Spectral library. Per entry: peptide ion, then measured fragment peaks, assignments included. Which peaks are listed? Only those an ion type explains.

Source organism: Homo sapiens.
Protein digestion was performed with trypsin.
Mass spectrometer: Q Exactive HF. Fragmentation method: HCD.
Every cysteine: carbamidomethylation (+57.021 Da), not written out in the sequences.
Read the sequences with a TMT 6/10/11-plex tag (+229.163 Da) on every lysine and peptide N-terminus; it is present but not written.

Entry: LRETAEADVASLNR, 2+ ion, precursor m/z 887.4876
[112.09, 141] "Imm-R-NH3"|[157.11, 56] "y1-H2O"|[158.09, 173] "y1-NH3"|[173.13, 113] "int. SL-CO"|[175.12, 800] "y1"|[183.11, 54] "int. SL-H2O"|[201.12, 59] "int. SL"|[228.13, 64] "int. LN"
[230.17, 858] "tag ion"|[272.14, 253] "y2-NH3"|[289.16, 63] "y2"|[315.26, 129] "a1"|[343.25, 133] "b1"|[357.18, 43] "int. ADVA"|[385.22, 48] "y3-NH3"|[402.25, 60] "y3"
[472.25, 59] "y4-NH3"|[482.33, 79] "b2-NH3"|[499.36, 83] "b2"|[558.30, 772] "b8 2+"|[560.32, 72] "y5"|[607.83, 150] "b9 2+"|[611.37, 75] "b3-NH3"|[642.36, 63] "y6-NH3"
[643.35, 133] "b10 2+"|[643.85, 165] "b10 2+ 13C"|[659.38, 1000] "y6"|[677.86, 153] "b11-H2O 2+"|[686.87, 68] "b11 2+"|[712.42, 57] "b4-NH3"|[774.41, 62] "y7"|[783.46, 104] "b5-NH3"
[845.45, 130] "y8"|[878.48, 77] "precursor-H2O 2+"|[878.97, 391] "precursor-NH3 2+"|[901.53, 62] "a6"|[912.50, 143] "b6-NH3"|[929.53, 110] "b6"|[983.54, 68] "b7-NH3"|[1045.53, 60] "y10"
[1046.53, 67] "y10 13C"|[1098.56, 278] "b8-NH3"|[1115.59, 688] "b8"|[1146.57, 134] "y11"|[1197.63, 49] "b9-NH3"|[1257.61, 47] "y12-H2O"|[1257.70, 82] "a10"|[1258.61, 53] "y12-H2O 13C"
[1275.61, 119] "y12"|[1285.70, 47] "b10"|[1354.71, 72] "b11-H2O"
Confidence: near certain

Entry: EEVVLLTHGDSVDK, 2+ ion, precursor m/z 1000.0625
[110.07, 196] "Imm-H"|[167.09, 39] "int. HG-CO"|[195.09, 46] "int. HG"|[230.17, 1000] "tag ion"|[331.22, 158] "a1"|[359.21, 259] "b1"|[376.28, 737] "y1"|[460.26, 219] "a2"
[488.26, 824] "b2"|[491.30, 114] "y2"|[559.33, 220] "a3"|[587.32, 761] "b3"|[590.37, 44] "y3"|[658.40, 103] "a4"|[677.40, 203] "y4"|[686.39, 739] "b4"
[771.48, 55] "a5"|[792.43, 76] "y5"|[799.48, 512] "b5"|[849.45, 237] "y6"|[912.56, 194] "b6"|[986.51, 134] "y7"|[995.60, 63] "b7-H2O"|[1013.61, 70] "b7"
[1087.56, 81] "y8"|[1313.72, 48] "y10"
Confidence: near certain

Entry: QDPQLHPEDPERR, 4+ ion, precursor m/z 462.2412
[110.07, 716] "Imm-H"|[112.09, 105] "Imm-R-NH3"|[157.11, 29] "y1-H2O"|[158.09, 56] "y1-NH3"|[166.11, 161] "y2 2+"|[175.12, 462] "y1"|[198.12, 17] "int. PQ-CO"|[199.11, 106] "int. PE-CO"
[223.16, 53] "int. LH-CO"|[226.12, 107] "int. PQ"|[227.10, 96] "int. PE"|[230.17, 161] "tag ion"|[230.63, 16] "y3 2+"|[235.12, 62] "int. HP"|[251.15, 77] "int. LH"|[270.16, 23] "y4-H2O 2+"
[270.65, 172] "y4-NH3 2+"|[279.16, 907] "y4 2+"|[286.15, 17] "int. ER"|[313.21, 17] "y2-H2O"|[314.19, 43] "y2-NH3"|[324.12, 18] "int. PED-H2O"|[330.23, 71] "a1"|[331.22, 49] "y2"
[336.67, 31] "y5 2+"|[339.20, 27] "int. PQL"|[342.13, 173] "int. PED"|[358.23, 177] "b1"|[365.19, 14] "int. PER-H2O"|[383.20, 63] "int. PER"|[441.21, 18] "y7-NH3 2+"|[443.24, 116] "y3-NH3"
[449.72, 160] "y7 2+"|[456.23, 21] "b2-NH3"|[460.26, 20] "y3"|[473.26, 1000] "b2"|[479.19, 48] "int. HPED"|[540.29, 125] "y4-NH3"|[557.32, 137] "y4"|[570.31, 48] "b3"
[655.32, 18] "y5-NH3"|[670.37, 119] "a4"|[698.37, 309] "b4"|[724.33, 31] "int. PEDPER"|[783.46, 99] "a5"|[811.45, 125] "b5"|[881.41, 27] "y7-NH3"|[898.44, 26] "y7"
Confidence: near certain

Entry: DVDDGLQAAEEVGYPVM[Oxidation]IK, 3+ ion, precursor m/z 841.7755
[136.08, 257] "Imm-Y"|[230.17, 464] "tag ion"|[254.11, 39] "int. AAE-H2O"|[272.12, 50] "int. AAE"|[318.70, 38] "y3 2+"|[330.13, 43] "int. VDD"|[344.16, 91] "int. PVM[Oxidation]"|[345.20, 88] "b1"
[376.28, 607] "y1"|[384.76, 38] "y5-CH4SO 2+"|[416.76, 73] "y5 2+"|[444.27, 72] "b2"|[489.36, 236] "y2"|[559.29, 187] "b3"|[572.40, 302] "y3-CH4SO"|[636.39, 133] "y3"
[671.46, 90] "y4-CH4SO"|[674.32, 294] "b4"|[731.34, 1000] "b5"|[735.46, 47] "y4"|[768.52, 552] "y5-CH4SO"|[816.43, 138] "a6"|[832.52, 196] "y5"|[844.42, 458] "b6"
[931.58, 36] "y6-CH4SO"|[944.49, 60] "a7"|[972.48, 346] "b7"|[988.60, 118] "y7-CH4SO"|[1043.52, 186] "b8"|[1087.67, 38] "y8-CH4SO"|[1114.56, 85] "b9"|[1243.60, 38] "b10"
Confidence: near certain

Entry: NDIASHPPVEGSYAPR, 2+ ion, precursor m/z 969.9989
[110.07, 97] "Imm-H"|[112.09, 34] "Imm-R-NH3"|[136.08, 36] "Imm-Y"|[158.09, 36] "y1-NH3"|[169.13, 42] "int. PV-CO"|[175.12, 119] "y1"|[185.13, 18] "int. IA"|[195.11, 25] "int. PP"
[197.13, 34] "int. PV"|[230.17, 256] "tag ion"|[235.12, 35] "int. HP"|[255.15, 122] "y2-NH3"|[272.17, 116] "y2"|[294.18, 83] "int. PPV"|[316.22, 51] "a1"|[326.17, 26] "int. PVE"
[326.18, 24] "y3-NH3"|[343.21, 42] "y3"|[344.21, 148] "b1"|[423.22, 94] "int. PPVE"|[442.21, 25] "b2-NH3"|[459.24, 1000] "b2"|[480.25, 42] "int. PPVEG"|[506.27, 23] "y4"
[536.77, 35] "y10 2+"|[544.33, 51] "a3"|[567.28, 48] "int. PPVEGS"|[572.32, 327] "b3"|[593.30, 31] "y5"|[615.37, 48] "a4"|[626.33, 20] "b4-NH3"|[643.36, 378] "b4"
[645.34, 17] "b10 2+"|[650.33, 301] "y6"|[684.33, 33] "y13 2+"|[702.40, 141] "a5"|[708.36, 42] "b12-H2O 2+"|[712.38, 226] "b5-H2O"|[730.39, 385] "b5"|[779.37, 66] "y7"
[839.46, 228] "a6"|[849.44, 96] "b6-H2O"|[867.45, 199] "b6"|[878.43, 29] "y8"|[975.49, 194] "y9"|[1054.53, 58] "y10-H2O"|[1055.52, 75] "y10-NH3"|[1072.54, 872] "y10"
[1209.60, 106] "y11"|[1278.62, 27] "y12-H2O"|[1296.63, 132] "y12"|[1349.66, 18] "y13-H2O"|[1367.67, 132] "y13"|[1480.75, 104] "y14"
Confidence: near certain